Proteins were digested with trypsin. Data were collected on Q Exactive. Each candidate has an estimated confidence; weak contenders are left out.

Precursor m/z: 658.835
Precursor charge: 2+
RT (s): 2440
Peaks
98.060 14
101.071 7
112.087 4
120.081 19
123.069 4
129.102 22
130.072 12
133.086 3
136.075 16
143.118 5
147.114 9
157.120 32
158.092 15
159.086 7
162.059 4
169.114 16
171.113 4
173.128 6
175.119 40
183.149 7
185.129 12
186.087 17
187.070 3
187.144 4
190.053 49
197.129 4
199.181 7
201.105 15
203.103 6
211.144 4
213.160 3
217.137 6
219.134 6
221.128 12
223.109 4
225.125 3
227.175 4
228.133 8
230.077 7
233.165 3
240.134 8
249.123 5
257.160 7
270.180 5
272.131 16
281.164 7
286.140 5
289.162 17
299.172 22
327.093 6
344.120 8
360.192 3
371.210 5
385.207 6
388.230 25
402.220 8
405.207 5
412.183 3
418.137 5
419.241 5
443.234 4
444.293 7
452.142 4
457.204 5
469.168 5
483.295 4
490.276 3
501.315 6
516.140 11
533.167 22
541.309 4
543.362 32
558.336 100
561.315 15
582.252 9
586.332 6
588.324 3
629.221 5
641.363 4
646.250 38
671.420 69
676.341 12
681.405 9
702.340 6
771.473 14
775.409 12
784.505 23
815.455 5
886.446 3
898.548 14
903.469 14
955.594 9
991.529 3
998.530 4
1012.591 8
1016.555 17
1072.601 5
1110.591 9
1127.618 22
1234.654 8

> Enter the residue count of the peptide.
Length: 11 residues.

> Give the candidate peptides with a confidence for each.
{"[+42.0106]-M[+15.9949]DNNLIGLVNR": "secure, 99%"}

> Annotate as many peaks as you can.
y1+ +R (175.119); y2+ +N (289.162); y3+ +V (388.230); y4+ +L (501.315); y5+ +G (558.336); y6+ +I (671.420); y7+ +L (784.505); y8+ +N (898.548); y9+ +N (1012.591); y10+ +D (1127.618); b1+ +[+42.0106]-M[+15.9949] (190.053); b4+ +DNN (533.167); b5+ +L (646.250); y1-NH3+ (158.092); y5-NH3+ (541.309); y10-NH3+ (1110.591); b4-CH4SO+ (469.168); b4-NH3+ (516.140); b5-CH4SO+ (582.252); b5-NH3+ (629.221); a1+ (162.059); int. IG-CO (143.118); int. IG (171.113); int. LI-CO (199.181); int. LV (213.160); int. LI (227.175); int. NL (228.133); int. DN (230.077); int. GLV (270.180); int. DNN (344.120); int. DNNL (457.204); imm(R-NH3) (112.087)

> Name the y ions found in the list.
y1, y2, y3, y4, y5, y6, y7, y8, y9 and y10.

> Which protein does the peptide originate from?
Dynamin-related GTPase (LOC112296108, A9SRT4, Physcomitrium patens), residues 1 to 11 (shared; other genes: 1).

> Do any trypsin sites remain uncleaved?
No, none.

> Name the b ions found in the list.
b1, b4 and b5.